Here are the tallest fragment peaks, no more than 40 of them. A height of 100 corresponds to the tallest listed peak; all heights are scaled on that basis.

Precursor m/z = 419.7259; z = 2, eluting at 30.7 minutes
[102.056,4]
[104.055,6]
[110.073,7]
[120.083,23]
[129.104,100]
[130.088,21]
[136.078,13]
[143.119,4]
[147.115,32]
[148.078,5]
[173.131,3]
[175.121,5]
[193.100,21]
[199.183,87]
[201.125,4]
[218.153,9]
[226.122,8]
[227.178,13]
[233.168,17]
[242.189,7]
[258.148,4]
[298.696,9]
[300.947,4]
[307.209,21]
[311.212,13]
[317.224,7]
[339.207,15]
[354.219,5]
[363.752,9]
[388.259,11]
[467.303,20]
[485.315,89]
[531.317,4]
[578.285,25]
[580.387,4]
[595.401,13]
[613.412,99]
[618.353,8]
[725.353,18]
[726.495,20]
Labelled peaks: y1+ +K at 147.12, y2+ +A at 218.15, y6+ at 578.29, y7+ +F at 725.35, y1-NH3+ at 130.09, y2-NH3+ at 201.13, a2+ at 233.17, immonium F at 120.08
Candidate: IFGSTDAK
Certainty: 98%
Precursor error: +16.7 ppm | Explained intensity: 19% | From protein: ATP-dependent zinc metalloprotease FtsH (ftsH, A0A4R9CGJ7) | Location: 86-93 | Measured neutral mass: 837.437 Da

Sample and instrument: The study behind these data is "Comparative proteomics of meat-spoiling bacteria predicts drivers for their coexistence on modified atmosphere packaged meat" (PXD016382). Recorded for this sample: material: bacterial cells; medium: meat simulation medium; time: exponential growth phase. Protein digestion was performed with trypsin. How were the spectra acquired? On Q Exactive HF-X, using HCD.